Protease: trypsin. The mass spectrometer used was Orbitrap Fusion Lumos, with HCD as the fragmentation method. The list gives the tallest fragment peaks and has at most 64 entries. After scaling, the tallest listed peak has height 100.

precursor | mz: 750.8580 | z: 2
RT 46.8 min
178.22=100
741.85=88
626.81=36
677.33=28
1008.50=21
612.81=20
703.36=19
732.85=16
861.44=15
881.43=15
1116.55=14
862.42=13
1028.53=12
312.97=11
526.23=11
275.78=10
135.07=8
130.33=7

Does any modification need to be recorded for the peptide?
Yes, it carries cyclisation to pyroglutamate on the N-terminus and a diglycine remnant of ubiquitin on K6.

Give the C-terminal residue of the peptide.
Glutamate, symbol E.

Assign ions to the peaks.
741.85 parent-H2O²⁺
626.81 b9²⁺
677.33 b10²⁺
881.43 b6
862.42 y6
1028.53 b7
526.23 b4

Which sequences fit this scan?
[Gln->pyro-Glu]-QREEIK[GG]FSHTE
Probability correct: 99%

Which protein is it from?
Lysosomal dipeptide transporter MFSD1 (MFSD1, Q9H3U5), residues 455 to 465.

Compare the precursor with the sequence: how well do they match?
By calculation the m/z is 750.8575, which means an error of +0.7 ppm.

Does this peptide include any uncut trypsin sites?
1 skipped, after R2.